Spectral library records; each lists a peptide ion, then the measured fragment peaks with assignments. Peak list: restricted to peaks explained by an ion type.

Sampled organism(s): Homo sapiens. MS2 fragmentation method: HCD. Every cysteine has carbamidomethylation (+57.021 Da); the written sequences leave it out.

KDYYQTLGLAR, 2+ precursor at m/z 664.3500
136.0758 31 imm(Y)
175.1189 35 y1
226.1185 43 b2-H2O
227.1017 18 b2-NH3
229.1294 5 y2-NH3
244.1293 36 b2
246.1557 21 y2
251.1019 16 internal DY-CO
279.0982 12 internal DY
292.1288 12 internal YQ
359.2383 8 y3
389.1824 14 b3-H2O
390.1658 9 b3-NH3
407.1926 32 b3
416.2621 61 y4
529.3458 32 y5
542.2592 4 a4
552.2465 5 b4-H2O
570.2573 14 b4
630.3936 76 y6
655.8435 10 parent-NH3^2
740.4358 7 y7-H2O
758.4525 75 y7
921.5159 67 y8
1082.5464 4 b9
1084.5803 72 y9
1199.6042 100 y10
Posterior probability: 90%

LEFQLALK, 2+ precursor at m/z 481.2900
120.0808 41 imm(F)
129.1023 28 y1-H2O
130.0858 13 y1-NH3
147.1126 21 y1
157.1337 9 internal LA-CO
185.1278 10 internal LA
215.1387 91 a2
243.1334 49 b2
260.1960 14 y2
276.1338 26 internal FQ
331.2329 20 y3
389.2172 20 internal FQL
444.3184 25 y4
460.2575 17 internal FQLA
555.3533 5 y5-NH3
572.3759 15 y5
719.4440 100 y6
848.4888 31 y7
Posterior probability: 99%

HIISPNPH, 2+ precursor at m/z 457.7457
70.0656 47 imm(P)
86.0966 30 imm(L/I)
87.0555 6 imm(N)
110.0714 100 imm(H)
138.0660 6 y1-H2O
156.0763 8 y1
201.1230 5 internal IS
223.1555 47 a2
235.1183 14 y2-H2O
251.1500 23 b2
253.1287 28 y2
346.2219 5 b3-H2O
451.2683 5 b4
464.2267 5 y4
551.2578 6 y5
662.3619 5 b6
664.3413 8 y6
Posterior probability: 98%